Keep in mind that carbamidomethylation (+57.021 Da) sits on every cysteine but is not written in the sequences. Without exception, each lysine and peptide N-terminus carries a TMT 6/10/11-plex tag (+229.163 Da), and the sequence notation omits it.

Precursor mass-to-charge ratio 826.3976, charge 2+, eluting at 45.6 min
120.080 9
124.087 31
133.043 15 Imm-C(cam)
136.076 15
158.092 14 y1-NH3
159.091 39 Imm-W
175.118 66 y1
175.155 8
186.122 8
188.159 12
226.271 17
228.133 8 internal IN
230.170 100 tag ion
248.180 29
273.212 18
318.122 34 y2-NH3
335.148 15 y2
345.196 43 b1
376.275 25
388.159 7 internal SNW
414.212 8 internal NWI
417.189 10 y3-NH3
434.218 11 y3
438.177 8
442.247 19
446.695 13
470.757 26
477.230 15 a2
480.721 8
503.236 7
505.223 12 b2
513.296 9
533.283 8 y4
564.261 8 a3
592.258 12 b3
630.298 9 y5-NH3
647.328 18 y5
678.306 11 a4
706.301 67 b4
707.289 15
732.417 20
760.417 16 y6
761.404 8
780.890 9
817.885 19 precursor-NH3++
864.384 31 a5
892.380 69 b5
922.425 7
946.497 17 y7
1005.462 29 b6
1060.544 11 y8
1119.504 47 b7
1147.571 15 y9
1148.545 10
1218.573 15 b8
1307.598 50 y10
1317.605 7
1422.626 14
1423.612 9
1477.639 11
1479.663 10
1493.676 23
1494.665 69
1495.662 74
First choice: DCSNWINVVCR
Confidence: 99%
Lower-ranked matches: nothing close
Modifications: only the fixed ones; Chemical formula: C66[13C]4H111N20[15N]O21S2; Calculated mass: 1650.7809 Da; Error: -0.2 ppm; Bonds covered: 10 of 10; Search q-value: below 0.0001; Protein: Protein furry homolog-like (FRYL, O94915); Position in protein: 2159-2169; Observed mass: 1650.781 Da; Residues whose order the peaks leave open: none

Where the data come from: The origin of the sample is Homo sapiens. Sample conditions: strain: SaOS-2; material: osteosarcoma cells; tmt mix: MST4 overexpression and empty vector control, three replicates each. Proteins were cut into peptides with trypsin. Instrument and fragmentation method: Orbitrap Fusion, HCD.